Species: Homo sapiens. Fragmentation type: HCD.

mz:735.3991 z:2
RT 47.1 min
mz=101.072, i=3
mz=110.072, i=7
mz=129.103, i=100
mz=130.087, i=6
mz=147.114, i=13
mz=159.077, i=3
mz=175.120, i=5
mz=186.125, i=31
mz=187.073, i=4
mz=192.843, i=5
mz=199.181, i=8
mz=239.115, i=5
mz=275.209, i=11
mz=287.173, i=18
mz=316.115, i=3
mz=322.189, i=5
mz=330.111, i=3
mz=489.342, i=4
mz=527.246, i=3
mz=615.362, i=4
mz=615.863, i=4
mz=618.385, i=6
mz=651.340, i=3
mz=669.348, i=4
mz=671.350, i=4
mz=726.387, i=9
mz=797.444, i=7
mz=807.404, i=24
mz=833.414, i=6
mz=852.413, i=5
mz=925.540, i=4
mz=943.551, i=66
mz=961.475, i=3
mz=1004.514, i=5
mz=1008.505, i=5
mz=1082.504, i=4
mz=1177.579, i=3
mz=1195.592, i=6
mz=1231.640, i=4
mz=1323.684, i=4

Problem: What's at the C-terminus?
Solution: That is lysine (K).

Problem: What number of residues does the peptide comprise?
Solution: The peptide is 13 residues long.

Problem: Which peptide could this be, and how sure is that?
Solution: {"[Gln->pyro-Glu]-QETGKPLDETLKK": 0.99}

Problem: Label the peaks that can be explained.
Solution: 101.072 is Imm-Q; 129.103 is y1-H2O; 130.087 is y1-NH3; 147.114 is y1; 275.209 is y2; 287.173 is int. TGK; 489.342 is y4; 527.246 is b5; 615.362 is y11++; 615.863 is y11++ isotope; 618.385 is y5; 669.348 is int. PLDETL; 726.387 is parent-H2O++; 852.413 is b8; 925.540 is y8-H2O; 943.551 is y8; 1082.504 is b10; 1177.579 is b11-H2O; 1195.592 is b11; 1323.684 is b12

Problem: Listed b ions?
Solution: b5, b8, b10, b11 and b12.

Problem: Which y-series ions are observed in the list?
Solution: y1, y2, y4, y5, y8 and y11.